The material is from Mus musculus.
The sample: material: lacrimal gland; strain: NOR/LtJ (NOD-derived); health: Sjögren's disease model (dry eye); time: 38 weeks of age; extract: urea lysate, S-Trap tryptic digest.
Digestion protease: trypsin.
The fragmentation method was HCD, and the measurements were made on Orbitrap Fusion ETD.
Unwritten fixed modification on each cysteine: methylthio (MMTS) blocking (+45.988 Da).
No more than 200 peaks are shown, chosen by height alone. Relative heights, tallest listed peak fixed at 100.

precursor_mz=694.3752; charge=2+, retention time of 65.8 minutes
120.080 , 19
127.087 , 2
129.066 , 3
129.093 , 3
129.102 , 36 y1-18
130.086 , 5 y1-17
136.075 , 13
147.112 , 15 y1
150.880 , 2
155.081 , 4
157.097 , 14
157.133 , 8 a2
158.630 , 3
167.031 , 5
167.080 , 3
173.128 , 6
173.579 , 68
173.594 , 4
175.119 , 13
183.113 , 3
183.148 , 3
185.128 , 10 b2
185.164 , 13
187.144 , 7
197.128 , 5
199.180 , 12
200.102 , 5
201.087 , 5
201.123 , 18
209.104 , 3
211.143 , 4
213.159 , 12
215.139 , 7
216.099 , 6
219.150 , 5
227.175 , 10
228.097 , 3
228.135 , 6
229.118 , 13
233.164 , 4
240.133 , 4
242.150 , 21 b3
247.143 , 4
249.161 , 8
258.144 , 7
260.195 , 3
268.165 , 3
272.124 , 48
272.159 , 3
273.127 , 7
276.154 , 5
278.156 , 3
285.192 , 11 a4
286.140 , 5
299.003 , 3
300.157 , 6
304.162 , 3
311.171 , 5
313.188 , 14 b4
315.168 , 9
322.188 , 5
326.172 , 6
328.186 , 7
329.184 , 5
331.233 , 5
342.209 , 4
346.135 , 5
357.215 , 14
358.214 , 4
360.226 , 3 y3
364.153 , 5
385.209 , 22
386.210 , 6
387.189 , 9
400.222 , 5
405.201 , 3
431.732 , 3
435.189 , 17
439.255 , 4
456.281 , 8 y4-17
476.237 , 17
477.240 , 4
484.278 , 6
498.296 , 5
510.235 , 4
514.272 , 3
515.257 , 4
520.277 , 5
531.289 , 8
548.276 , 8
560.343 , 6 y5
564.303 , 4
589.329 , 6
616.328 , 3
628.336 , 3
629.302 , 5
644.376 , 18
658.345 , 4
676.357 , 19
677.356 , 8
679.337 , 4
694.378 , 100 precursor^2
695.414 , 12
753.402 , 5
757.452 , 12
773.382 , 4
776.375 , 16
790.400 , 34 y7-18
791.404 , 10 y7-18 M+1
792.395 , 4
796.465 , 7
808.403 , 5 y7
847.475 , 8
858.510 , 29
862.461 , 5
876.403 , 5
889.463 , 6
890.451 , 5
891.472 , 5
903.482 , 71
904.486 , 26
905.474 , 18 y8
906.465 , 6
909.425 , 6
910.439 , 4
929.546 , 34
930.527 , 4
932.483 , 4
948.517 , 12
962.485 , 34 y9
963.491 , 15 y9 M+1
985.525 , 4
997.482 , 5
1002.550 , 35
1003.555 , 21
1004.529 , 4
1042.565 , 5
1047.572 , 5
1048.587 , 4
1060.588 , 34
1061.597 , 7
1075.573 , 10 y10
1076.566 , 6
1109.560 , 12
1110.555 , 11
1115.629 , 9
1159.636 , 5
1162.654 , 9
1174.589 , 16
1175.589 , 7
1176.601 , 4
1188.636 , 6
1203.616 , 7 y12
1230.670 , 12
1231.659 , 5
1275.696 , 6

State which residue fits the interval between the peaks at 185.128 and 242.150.
Here the gap is 57.022, a match for glycine (G) with its residue mass of 57.021.

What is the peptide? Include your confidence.
IAGAIGPCVSLNVK
Confidence in the match: confident, 98%
Looks chimeric with: GVDLVLNSLAEEK (2+), giving 157.097 [b2], 272.124 [b3], 276.154 [y2], 385.209 [b4], 405.201 [y3], 476.237 [y4], 484.278 [b5], 676.357 [y6], 903.482 [y8], 1002.550 [y9], 1115.629 [y10]